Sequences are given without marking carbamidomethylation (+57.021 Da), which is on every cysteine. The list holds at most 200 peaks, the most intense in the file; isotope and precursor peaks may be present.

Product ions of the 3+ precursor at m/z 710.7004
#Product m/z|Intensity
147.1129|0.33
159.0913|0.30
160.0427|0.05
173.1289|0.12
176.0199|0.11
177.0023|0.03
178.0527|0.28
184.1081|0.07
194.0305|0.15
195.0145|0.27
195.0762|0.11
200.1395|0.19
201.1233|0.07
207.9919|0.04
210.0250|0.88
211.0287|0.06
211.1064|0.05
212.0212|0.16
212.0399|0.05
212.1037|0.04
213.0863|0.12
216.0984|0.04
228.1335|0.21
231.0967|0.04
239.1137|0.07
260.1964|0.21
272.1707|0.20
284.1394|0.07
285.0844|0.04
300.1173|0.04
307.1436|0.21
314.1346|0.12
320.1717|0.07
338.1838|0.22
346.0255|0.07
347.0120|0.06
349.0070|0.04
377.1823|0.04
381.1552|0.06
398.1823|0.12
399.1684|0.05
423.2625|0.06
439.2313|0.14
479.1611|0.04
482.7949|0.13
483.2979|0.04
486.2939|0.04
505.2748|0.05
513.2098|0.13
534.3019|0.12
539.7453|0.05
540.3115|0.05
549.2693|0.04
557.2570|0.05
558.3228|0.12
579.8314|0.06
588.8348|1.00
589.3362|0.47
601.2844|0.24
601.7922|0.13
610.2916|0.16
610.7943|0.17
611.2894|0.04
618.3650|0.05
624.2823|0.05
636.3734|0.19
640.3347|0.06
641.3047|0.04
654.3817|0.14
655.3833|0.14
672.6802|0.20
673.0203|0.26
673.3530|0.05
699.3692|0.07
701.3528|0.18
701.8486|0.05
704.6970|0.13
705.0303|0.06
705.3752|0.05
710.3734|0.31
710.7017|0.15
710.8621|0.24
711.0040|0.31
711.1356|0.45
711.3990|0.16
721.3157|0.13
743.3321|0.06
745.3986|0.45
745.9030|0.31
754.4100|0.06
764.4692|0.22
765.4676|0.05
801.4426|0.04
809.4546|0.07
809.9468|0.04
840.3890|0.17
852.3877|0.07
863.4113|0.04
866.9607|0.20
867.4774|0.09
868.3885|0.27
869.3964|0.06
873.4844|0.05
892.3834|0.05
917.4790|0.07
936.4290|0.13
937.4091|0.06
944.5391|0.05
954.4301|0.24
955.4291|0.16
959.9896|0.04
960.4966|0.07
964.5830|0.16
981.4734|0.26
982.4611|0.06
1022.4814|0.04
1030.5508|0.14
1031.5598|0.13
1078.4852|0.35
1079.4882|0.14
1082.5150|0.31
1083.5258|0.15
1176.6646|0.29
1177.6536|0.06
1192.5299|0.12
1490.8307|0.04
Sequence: NPWDKPTDPDSIKNVYLK 0.99
Modifications: none | Precursor error: +0.0 ppm | Explained intensity: 37% | Backbone bonds with an ion: 12 of 17 | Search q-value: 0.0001 | From protein: NAD(P)H-quinone oxidoreductase subunit L, chloroplastic (ndhL, Q9CAC5) | Neutral mass: 2129.079 Da
Peak annotations: 147.11 y1, 260.20 y2, 423.26 y3, 636.37 y5, 764.47 y6, 964.58 y8, 482.79 y8²⁺, 540.31 y9²⁺, 1176.66 y10, 588.83 y10²⁺, 745.40 y13²⁺, 809.45 y14²⁺, 866.96 y15²⁺, 640.33 y16³⁺, 212.10 b2, 398.18 b3, 513.21 b4, 641.30 b5, 954.43 b8, 579.83 y10-H2O²⁺, 195.08 b2-NH3, 381.16 b3-NH3, 624.28 b5-NH3, 936.43 b8-H2O, 937.41 b8-NH3, 184.11 a2, 704.70 parent-H2O³⁺, 710.70 parent³⁺, 300.12 PDS internal, 314.13 PTD internal, 377.18 NVY internal, 399.17 PWD internal, 505.27 KNVY internal, 159.09 immonium W, 483.30 y8²⁺ iso1, 589.34 y10²⁺ iso1, 705.03 parent-H2O³⁺ iso1, 745.90 y13²⁺ iso1, 765.47 y6 iso1, 955.43 b8 iso1

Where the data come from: Species: Arabidopsis thaliana. Sample details: strain: Col-0; material: flower buds. Digestion: trypsin. Acquisition instrument: Q Exactive.